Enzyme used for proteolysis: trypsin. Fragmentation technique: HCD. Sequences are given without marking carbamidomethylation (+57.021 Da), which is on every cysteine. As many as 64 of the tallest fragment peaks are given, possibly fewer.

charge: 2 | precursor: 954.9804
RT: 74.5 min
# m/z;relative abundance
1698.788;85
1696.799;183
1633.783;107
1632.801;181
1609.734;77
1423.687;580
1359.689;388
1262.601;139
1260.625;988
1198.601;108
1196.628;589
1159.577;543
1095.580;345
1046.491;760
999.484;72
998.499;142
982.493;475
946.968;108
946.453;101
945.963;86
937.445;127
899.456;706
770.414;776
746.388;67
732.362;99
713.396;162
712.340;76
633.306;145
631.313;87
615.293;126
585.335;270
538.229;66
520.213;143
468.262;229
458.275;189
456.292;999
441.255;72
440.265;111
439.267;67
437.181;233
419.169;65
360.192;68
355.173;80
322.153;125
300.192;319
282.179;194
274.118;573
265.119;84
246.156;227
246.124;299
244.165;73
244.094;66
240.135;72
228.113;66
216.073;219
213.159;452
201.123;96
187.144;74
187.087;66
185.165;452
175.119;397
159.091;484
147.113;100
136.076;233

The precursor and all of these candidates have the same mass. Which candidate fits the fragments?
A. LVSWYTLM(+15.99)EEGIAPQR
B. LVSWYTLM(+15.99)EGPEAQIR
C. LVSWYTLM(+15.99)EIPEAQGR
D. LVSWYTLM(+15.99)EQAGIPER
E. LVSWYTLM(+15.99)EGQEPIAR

E, sequence LVSWYTLM(+15.99)EGQEPIAR. Looking at matched b and y ions, we get 11 for A, 12 for B, 11 for C, 11 for D and 15 for E.

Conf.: near certain
Peak assignments: Imm-Y 136.08; Imm-W 159.09; y1 175.12; a2 185.17; b2 213.16; internal SW-CO 246.12; y2 246.16; internal YT 265.12; internal SW 274.12; b3-H2O 282.18; b3 300.19; internal SWY-H2O 419.17; internal SWY 437.18; y4-NH3 439.27; y4 456.29; b4-H2O 468.26; internal SWYT 538.23; y5 585.34; y12++ 712.34; y6 713.40; y7 770.41; y8 899.46; y9-CH4SO 982.49; y9 1046.49; y10-CH4SO 1095.58; y10 1159.58; y11-CH4SO 1196.63; y11 1260.63; y12-CH4SO 1359.69; y12 1423.69; y14-CH4SO 1632.80; y14 1696.80